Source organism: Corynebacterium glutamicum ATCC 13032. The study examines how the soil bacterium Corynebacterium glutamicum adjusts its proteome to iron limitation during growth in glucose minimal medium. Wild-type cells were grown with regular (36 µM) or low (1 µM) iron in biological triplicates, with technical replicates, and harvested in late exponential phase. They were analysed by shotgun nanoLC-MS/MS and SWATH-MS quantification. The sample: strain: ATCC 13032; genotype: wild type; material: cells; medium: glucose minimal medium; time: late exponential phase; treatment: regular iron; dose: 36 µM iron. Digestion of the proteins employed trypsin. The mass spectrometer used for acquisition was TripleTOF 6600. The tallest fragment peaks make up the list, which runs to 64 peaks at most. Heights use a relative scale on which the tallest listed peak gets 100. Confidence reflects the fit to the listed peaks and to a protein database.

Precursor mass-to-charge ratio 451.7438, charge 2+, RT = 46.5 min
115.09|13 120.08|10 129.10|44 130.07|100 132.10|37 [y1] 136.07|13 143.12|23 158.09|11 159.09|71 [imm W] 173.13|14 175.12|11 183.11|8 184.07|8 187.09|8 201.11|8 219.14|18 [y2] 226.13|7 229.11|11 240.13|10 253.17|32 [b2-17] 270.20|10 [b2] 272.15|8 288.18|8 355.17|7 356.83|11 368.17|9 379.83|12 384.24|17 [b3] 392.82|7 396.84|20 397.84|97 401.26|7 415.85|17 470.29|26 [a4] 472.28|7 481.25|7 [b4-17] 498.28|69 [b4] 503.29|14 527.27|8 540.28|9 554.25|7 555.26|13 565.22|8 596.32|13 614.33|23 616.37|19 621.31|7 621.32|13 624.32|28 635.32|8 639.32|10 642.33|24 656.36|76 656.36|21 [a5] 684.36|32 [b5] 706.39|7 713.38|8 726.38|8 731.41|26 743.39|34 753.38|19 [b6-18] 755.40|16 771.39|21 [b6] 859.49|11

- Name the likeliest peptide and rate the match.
  1. LRNNWSI (0.98)

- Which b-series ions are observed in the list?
  b2, b3, b4, b5 and b6.

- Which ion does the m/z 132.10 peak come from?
  The signal at m/z 132.10 corresponds to y1, namely the last residue (I), charge 1+.

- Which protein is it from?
  sulfate adenylyltransferase (Cgl2814, Q8NLX2), residues 427 to 433.

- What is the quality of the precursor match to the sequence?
  Using the theoretical m/z of 451.7458, one obtains an error of -4.4 ppm.